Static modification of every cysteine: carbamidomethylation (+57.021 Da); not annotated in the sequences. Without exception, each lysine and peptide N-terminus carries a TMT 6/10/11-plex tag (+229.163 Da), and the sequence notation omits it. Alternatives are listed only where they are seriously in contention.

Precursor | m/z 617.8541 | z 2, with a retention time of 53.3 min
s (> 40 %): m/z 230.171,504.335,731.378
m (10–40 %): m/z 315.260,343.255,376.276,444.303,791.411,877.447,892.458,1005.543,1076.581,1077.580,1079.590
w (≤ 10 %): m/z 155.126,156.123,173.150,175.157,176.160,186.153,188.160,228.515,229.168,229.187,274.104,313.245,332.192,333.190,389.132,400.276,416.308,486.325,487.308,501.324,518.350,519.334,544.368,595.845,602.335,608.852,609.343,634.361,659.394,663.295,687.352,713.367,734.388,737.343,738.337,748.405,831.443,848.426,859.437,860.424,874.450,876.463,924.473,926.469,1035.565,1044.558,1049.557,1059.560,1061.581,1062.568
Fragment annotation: 376.276 -> y1 +K | 504.335 -> y2 +Q | 734.388 -> y4 +DD | 791.411 -> y5 +G | 892.458 -> y6 +T | 343.255 -> b1 +L | 444.303 -> b2 +T | 501.324 -> b3 +G | 731.378 -> b5 +DD | 859.437 -> b6 +Q | 486.325 -> y2-H2O | 487.308 -> y2-NH3 | 602.335 -> y3-NH3 | 874.450 -> y6-H2O | 713.367 -> b5-H2O | 315.260 -> a1 | 416.308 -> a2 | 831.443 -> a6 | 608.852 -> prec-H2O(2+) | 609.343 -> prec-NH3(2+) | 274.104 -> internal TGD | 389.132 -> internal TGDD | 230.171 -> whole tag
Candidates, best first:
- LTGDDQK: 0.98
Elemental formula: C47[13C]8H93N11[15N]2O18 | Calculated mass: 1233.6971 Da | Precursor mass error: -2.8 ppm | Matched intensity: 65% | Precursor neutral mass: 1233.694 Da | Order not fixed by the main ion series: none

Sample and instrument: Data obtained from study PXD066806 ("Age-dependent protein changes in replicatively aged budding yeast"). The sample was sourced from Saccharomyces cerevisiae. Sample conditions: strain: BY4743 (diploid); material: isolated nuclei. Enzymatic digestion was performed using trypsin. Acquisition was done on Q Exactive.